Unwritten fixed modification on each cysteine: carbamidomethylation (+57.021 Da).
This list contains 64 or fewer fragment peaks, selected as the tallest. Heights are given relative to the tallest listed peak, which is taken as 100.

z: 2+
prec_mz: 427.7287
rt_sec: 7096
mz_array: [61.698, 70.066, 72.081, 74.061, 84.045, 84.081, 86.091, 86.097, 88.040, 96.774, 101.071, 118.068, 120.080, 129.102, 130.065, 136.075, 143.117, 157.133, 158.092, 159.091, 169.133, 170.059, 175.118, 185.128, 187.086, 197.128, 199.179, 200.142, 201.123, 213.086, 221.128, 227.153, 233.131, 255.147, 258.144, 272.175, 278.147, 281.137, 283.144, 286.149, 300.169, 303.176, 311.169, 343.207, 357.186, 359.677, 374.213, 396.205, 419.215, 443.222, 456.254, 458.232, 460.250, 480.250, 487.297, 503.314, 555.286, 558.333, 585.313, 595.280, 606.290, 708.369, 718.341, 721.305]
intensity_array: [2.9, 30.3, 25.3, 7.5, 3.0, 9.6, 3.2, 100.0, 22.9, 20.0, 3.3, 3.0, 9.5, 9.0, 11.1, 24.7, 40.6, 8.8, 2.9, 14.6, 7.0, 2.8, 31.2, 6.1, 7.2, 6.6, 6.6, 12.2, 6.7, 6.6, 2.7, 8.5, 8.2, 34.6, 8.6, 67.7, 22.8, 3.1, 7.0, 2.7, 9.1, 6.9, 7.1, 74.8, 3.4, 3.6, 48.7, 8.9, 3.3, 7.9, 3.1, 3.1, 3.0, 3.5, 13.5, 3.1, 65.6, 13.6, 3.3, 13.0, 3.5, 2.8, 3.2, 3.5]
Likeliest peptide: WLPDPAR
Confidence: 80%
Other possibilities: none found
Precursor neutral mass: 853.443 Da
Fragment ions:
* 70.066 = P immonium
* 86.097 = L/I immonium
* 88.040 = D immonium
* 158.092 = y1-NH3
* 159.091 = W immonium
* 175.118 = y1
* 213.086 = internal-PD
* 272.175 = a2
* 278.147 = y5++
* 300.169 = b2
* 343.207 = y3
* 419.215 = p-NH3++
* 458.232 = y4
* 555.286 = y5

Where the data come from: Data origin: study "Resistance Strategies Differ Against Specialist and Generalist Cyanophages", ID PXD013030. Conditions of this sample: organism: Synechococcus; treatment: cyanophage infection. Enzyme used for proteolysis: trypsin. Acquisition details: instrument Q Exactive, fragmentation HCD.